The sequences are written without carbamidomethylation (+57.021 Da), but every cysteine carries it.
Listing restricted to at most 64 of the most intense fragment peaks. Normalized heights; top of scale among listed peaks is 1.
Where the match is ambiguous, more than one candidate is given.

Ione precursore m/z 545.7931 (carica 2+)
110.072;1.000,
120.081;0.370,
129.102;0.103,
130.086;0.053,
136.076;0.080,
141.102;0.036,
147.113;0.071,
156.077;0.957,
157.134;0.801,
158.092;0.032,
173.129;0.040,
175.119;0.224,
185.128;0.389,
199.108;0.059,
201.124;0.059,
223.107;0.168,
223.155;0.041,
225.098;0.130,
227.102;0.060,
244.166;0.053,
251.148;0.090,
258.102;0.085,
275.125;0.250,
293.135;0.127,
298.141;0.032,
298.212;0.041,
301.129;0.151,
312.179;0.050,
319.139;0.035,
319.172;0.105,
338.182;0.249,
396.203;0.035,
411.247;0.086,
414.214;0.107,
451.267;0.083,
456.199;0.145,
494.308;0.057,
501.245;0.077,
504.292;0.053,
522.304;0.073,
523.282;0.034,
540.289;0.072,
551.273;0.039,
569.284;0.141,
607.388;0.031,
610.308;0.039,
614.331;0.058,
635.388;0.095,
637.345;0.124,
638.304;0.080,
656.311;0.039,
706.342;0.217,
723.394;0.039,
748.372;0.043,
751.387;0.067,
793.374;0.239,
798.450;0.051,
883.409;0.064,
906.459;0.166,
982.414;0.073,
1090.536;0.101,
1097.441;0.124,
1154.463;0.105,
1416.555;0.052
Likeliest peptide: AILSHIYHH
ID confidence: 99%
PTMs: none; Precursor mass error: -0.3 ppm; Explained intensity: 68%; Backbone bonds with an ion: 7 of 8; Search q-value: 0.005
Peak labels:
110.07 → imm(H)
156.08 → y1
157.13 → a2
185.13 → b2
275.13 → y2-18
338.18 → int(LSH)
793.37 → y6
706.34 → y5
906.46 → y7
301.13 → int(YH)
456.20 → y3
569.28 → y4
225.10 → int(SH)
293.14 → y2
414.21 → int(HIY)
635.39 → b6
251.15 → int(HI)
451.27 → int(ILSH)
136.08 → imm(Y)
501.25 → int(SHIY)
522.30 → b5
201.12 → int(LS)
494.31 → a5
504.29 → b5-18
798.45 → b7
223.16 → int(HI-28)
298.21 → b3
173.13 → int(LS-28)
551.27 → y4-18

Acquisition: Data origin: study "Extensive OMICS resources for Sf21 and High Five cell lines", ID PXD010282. Species listed for the study: Spodoptera frugiperda and Trichoplusia ni. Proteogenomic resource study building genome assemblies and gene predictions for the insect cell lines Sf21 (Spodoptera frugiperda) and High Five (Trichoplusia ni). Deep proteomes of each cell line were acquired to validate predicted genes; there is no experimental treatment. The protein sample was treated with trypsin for digestion. Fragments with a clear isotope pattern were recalculated as singly charged ions.